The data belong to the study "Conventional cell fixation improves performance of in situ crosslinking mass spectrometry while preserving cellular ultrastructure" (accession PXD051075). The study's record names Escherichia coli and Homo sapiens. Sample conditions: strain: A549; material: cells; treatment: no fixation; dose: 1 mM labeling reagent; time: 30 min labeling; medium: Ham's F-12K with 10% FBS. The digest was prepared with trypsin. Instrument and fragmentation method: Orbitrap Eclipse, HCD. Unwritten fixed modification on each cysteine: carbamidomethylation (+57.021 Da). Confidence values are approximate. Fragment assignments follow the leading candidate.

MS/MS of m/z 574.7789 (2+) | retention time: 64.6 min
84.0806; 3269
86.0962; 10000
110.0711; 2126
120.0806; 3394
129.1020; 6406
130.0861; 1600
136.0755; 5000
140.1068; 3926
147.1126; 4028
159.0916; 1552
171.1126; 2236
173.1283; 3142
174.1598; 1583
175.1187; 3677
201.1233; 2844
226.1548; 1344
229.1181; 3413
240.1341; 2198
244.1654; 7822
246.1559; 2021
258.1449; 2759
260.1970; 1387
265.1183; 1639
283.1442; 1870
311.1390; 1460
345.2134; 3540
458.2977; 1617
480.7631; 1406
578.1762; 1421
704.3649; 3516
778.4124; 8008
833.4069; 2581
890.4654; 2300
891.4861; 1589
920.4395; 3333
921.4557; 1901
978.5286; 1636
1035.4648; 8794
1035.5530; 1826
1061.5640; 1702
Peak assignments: {"y1": 147.1126, "y2": 244.1654, "y3": 345.2134, "y4": 458.2977, "y6": 704.3649, "y7": 833.4069, "y8": 920.4395, "y9": 1035.4648, "b2": 229.1181, "y1-H2O": 129.1020, "y1-NH3": 130.0861, "y2-H2O": 226.1548, "a2": 201.1233, "imm K-NH3": 84.0806, "imm L/I": 86.0962}
Proposed peptide: LN[+0.9840]SEMDITPK
Probability correct: 99%
Monoisotopic mass: 1147.5431 Da
Precursor error: +0.1 ppm
From protein: Myoferlin (MYOF, Q9NZM1)
Protein positions: 1238-1247
Organism: Homo sapiens
Order not fixed by the main ion series: M5-D6